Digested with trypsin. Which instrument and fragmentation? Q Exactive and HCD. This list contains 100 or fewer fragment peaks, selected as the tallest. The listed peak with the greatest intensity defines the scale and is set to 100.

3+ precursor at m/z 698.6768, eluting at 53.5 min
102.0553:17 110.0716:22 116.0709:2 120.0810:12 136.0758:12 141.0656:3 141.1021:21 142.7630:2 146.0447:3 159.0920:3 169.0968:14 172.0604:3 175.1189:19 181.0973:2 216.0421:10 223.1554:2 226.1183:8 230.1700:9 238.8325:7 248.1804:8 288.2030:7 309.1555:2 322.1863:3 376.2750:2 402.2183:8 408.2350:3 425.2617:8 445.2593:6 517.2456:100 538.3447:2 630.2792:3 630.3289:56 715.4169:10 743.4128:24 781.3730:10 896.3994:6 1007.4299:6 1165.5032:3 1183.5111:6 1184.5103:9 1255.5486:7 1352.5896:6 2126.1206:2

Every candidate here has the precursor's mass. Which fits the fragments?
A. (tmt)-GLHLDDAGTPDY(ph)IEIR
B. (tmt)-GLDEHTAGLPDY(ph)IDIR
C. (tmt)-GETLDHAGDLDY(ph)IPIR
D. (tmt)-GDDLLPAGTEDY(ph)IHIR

Result: D, (tmt)-GDDLLPAGTEDY(ph)IHIR. Count the b and y ions that match: 2 for A, 2 for B, 2 for C and 11 for D.

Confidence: 0.99
What each peak is:
| m/z | ion |
|---|---|
| 102.0553 | Imm-E |
| 110.0716 | Imm-H |
| 136.0758 | Imm-Y |
| 141.1021 | PA-CO internal |
| 169.0968 | PA internal |
| 175.1189 | y1 |
| 216.0421 | Imm-Y(ph) |
| 226.1183 | PAG internal |
| 230.1700 | tag ion |
| 288.2030 | y2 |
| 402.2183 | b2 |
| 408.2350 | y3-NH3 |
| 425.2617 | y3 |
| 517.2456 | b3 |
| 538.3447 | y4 |
| 630.3289 | b4 |
| 715.4169 | a5 |
| 743.4128 | b5 |
| 781.3730 | y5 |
| 896.3994 | y6 |
| 1007.4299 | y7-H2O |
| 1165.5032 | y9-H2O |
| 1183.5111 | y9 |
| 1184.5103 | y9 M+1 |